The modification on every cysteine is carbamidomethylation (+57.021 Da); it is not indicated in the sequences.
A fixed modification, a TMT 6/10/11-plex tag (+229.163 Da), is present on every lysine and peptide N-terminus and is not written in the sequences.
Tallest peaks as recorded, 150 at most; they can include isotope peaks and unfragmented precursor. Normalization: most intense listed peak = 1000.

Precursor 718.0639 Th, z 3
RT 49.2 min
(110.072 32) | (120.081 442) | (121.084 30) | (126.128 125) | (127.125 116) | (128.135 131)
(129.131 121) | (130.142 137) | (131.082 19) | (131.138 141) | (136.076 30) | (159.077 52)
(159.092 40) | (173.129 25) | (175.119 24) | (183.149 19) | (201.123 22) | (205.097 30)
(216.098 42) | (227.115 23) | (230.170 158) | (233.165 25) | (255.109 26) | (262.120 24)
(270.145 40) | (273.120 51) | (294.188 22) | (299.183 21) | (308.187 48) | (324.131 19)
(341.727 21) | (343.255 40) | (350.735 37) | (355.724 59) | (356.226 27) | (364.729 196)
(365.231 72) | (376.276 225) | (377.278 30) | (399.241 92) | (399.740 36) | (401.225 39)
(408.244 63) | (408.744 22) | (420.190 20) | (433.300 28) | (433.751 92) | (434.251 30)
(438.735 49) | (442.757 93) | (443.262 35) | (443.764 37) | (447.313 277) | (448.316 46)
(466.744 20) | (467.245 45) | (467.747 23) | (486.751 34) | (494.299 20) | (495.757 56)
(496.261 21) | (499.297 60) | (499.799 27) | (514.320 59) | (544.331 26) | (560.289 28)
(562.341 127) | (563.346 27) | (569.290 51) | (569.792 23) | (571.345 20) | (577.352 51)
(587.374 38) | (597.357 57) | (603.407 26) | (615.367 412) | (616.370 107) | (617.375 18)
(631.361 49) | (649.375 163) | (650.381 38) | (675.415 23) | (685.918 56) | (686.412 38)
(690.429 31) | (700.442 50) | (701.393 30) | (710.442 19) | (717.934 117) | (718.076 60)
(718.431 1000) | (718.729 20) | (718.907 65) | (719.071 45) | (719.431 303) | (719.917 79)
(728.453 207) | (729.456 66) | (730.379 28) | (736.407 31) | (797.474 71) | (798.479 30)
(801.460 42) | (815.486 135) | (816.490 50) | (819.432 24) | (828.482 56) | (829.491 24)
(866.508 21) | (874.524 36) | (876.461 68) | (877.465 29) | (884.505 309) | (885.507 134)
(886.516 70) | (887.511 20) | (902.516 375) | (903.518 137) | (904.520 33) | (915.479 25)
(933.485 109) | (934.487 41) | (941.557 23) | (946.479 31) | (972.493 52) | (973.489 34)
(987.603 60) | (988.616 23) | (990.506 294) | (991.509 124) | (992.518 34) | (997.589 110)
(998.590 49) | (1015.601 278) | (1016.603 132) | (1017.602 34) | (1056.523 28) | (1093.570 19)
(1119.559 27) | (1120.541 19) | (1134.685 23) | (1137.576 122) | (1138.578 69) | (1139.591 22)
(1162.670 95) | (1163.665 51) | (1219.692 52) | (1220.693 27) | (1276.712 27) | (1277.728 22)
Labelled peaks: 120.081 is immonium F, 121.084 is immonium F 13C, 126.128 is reporter ion, 127.125 is reporter ion, 128.135 is reporter ion, 129.131 is reporter ion, 130.142 is reporter ion, 131.138 is reporter ion, 173.129 is internal IS-CO, 201.123 is internal IS, 205.097 is internal FG, 216.098 is internal NT, 230.170 is whole tag, 255.109 is internal GGGT(-h2o), 262.120 is internal FGG, 273.120 is internal GNT, 343.255 is b1, 376.276 is y1, 377.278 is y1 13C, 438.735 is y7^2, 447.313 is y2, 448.316 is y2 13C, 467.245 is y8^2, 467.747 is y8^2 13C, 486.751 is y9-H2O^2, 495.757 is y9^2, 496.261 is y9^2 13C, 514.320 is b3, 544.331 is y3-H2O, 560.289 is y10-H2O^2, 562.341 is y3, 563.346 is y3 13C, 569.290 is y10^2, 569.792 is y10^2 13C, 587.374 is a4, 597.357 is b4-H2O, 615.367 is b4, 616.370 is b4 13C, 617.375 is b4 13C2, 631.361 is y4-H2O, 649.375 is y4, 650.381 is y4 13C, 710.442 is b5-H2O, 728.453 is b5, 729.456 is b5 13C, 736.407 is y5, 797.474 is b6-H2O, 798.479 is b6-H2O 13C, 815.486 is b6, 816.490 is b6 13C, 874.524 is a7, 876.461 is y7, 877.465 is y7 13C, 884.505 is b7-H2O, 885.507 is b7-H2O 13C, 886.516 is b7-H2O 13C2, 887.511 is b7-H2O 13C3, 902.516 is b7, 903.518 is b7 13C, 904.520 is b7 13C2, 915.479 is y8-H2O, 933.485 is y8, 934.487 is y8 13C, 972.493 is y9-H2O, 973.489 is y9-H2O 13C, 987.603 is a8, 990.506 is y9, 991.509 is y9 13C, 992.518 is y9 13C2, 997.589 is b8-H2O, 998.590 is b8-H2O 13C, 1015.601 is b8, 1016.603 is b8 13C, 1017.602 is b8 13C2, 1119.559 is y10-H2O, 1120.541 is y10-NH3, 1137.576 is y10, 1138.578 is y10 13C, 1139.591 is y10 13C2, 1162.670 is b9, 1163.665 is b9 13C, 1219.692 is b10, 1220.693 is b10 13C, 1276.712 is b11
Peptide matches:
1. LGNTISSLFGGGT(-h2o)SSDAK (confidence 85%)
Mods: dehydration on T13
Formula: C88[13C]8H156N22[15N]2O31
Calculated mass: 2151.1577 Da
Mass error: +5.6 ppm
Share of listed intensity explained: 65%
Bond coverage: 15 of 17
Source protein: Hypoxia up-regulated protein 1 (Hyou1, Q63617)
Position in protein: 577-594
Protein's organism: Rattus norvegicus

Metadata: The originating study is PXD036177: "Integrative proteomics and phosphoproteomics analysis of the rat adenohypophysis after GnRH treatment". This sample is of Rattus norvegicus origin. Experimental condition: material: adenohypophysis; multiplexed conditions: negative control and GnRH (gonadorelin) treated. The digesting enzyme was trypsin. Fragmentation by HCD; spectra measured on Q Exactive HF.